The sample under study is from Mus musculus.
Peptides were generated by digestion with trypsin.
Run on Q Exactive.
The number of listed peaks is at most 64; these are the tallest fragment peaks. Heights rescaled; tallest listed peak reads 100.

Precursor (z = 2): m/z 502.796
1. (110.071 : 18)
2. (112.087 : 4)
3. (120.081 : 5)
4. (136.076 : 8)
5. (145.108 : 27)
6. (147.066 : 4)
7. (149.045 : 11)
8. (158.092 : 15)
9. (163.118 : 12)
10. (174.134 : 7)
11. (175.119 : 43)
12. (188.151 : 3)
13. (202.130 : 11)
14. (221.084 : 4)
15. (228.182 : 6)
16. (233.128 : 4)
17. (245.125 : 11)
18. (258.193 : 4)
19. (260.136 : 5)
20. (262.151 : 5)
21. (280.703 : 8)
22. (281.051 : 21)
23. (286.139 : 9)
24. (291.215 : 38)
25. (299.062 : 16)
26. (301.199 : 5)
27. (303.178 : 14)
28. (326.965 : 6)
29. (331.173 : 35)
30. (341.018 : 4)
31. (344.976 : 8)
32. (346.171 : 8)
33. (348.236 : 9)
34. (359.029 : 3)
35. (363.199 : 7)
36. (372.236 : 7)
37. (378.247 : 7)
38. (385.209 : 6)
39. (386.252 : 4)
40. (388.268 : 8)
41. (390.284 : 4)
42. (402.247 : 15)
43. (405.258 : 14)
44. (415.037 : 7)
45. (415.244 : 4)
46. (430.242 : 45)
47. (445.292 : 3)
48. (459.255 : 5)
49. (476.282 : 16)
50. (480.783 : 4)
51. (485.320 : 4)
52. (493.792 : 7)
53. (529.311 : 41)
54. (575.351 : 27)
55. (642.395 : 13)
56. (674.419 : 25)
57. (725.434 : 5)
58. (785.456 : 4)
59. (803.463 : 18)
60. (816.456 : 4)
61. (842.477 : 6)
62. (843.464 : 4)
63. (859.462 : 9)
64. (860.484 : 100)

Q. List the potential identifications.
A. (itraq4)-GEVVLTSR, very high

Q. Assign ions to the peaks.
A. 175.119 = y1+, 262.151 = y2+, 363.199 = y3+, 476.282 = y4+, 575.351 = y5+, 674.419 = y6+, 803.463 = y7+, 202.130 = b1+, 331.173 = b2+, 430.242 = b3+, 529.311 = b4+, 642.395 = b5+, 158.092 = y1-NH3+, 245.125 = y2-NH3+, 346.171 = y3-NH3+, 459.255 = y4-NH3+, 785.456 = y7-H2O+, 725.434 = b6-H2O+, 174.134 = a1+, 303.178 = a2+, 402.247 = a3+, 493.792 = parent-H2O++, 112.087 = imm. R-NH3, 145.108 = tag ion

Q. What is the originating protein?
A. Cilia- and flagella-associated protein 65 (Cfap65, Q3V0B4), residues 1792 to 1799.

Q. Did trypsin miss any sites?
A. Missed cleavages: none.

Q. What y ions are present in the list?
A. y1, y2, y3, y4, y5, y6 and y7.

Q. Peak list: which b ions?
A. b1, b2, b3, b4 and b5.